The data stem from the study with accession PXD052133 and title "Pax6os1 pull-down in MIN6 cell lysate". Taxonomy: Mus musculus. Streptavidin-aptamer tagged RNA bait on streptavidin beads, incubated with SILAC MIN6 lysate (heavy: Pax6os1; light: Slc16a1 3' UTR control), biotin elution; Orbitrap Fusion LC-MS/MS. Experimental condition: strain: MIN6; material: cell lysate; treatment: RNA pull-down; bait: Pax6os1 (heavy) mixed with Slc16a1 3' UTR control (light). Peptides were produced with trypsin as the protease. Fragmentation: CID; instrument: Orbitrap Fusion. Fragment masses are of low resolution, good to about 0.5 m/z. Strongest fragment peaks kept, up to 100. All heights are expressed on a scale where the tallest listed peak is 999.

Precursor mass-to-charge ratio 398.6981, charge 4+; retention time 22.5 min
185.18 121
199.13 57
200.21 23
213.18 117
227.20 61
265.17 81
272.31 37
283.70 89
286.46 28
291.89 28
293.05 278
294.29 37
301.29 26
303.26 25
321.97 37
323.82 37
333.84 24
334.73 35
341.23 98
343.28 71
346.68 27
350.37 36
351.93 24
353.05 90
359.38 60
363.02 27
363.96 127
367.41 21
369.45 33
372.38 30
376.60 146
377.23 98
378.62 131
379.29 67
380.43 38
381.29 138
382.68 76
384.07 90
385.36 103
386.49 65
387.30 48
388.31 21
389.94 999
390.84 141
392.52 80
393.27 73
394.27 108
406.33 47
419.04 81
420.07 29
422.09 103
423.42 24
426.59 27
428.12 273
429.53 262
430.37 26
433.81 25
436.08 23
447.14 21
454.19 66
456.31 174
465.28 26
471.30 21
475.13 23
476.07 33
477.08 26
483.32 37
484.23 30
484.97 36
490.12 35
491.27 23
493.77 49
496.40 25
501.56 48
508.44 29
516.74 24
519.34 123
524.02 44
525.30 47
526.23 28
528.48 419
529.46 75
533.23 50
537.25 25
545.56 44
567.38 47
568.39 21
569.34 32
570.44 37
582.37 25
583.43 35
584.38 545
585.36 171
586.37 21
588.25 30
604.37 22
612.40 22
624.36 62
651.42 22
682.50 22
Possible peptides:
1) RDLEAPEVQESYR | 80%
Fragment ions: 213.18: y3++, 385.36: b3, 394.27: precursor-H2O++++, 584.38: b10++